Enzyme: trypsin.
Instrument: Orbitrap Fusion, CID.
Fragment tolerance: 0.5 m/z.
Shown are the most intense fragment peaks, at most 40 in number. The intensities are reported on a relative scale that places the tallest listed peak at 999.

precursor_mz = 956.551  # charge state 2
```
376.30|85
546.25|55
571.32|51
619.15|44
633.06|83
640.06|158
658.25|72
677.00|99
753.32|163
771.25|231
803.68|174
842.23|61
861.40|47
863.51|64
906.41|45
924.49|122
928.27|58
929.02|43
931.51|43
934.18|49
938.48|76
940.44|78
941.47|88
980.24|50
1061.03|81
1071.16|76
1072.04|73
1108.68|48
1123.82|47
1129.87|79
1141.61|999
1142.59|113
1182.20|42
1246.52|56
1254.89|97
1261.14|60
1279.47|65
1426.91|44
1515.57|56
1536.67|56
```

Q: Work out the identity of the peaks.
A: 376.30 [y1 +K[TMT6plex]]; 546.25 [y3 +GL]; 633.06 [y4 +S]; 803.68 [y6 +GL]; 931.51 [y7 +Q]; 1141.61 [y9 +PL]; 571.32 [y9²⁺]; 1254.89 [y10 +I]; 1426.91 [y12 +GD]; 863.51 [y15²⁺ +LEG]; 658.25 [b7]; 771.25 [b8 +I]; 1279.47 [b13]; 1536.67 [b16 +SGL]; 1123.82 [y9-H2O]; 640.06 [b7-H2O]; 753.32 [b8-H2O]; 1142.59 [y9 iso1]

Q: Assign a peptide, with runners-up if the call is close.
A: SVLEGGDIPLQGLSGLK[TMT6plex]
Confidence: 99%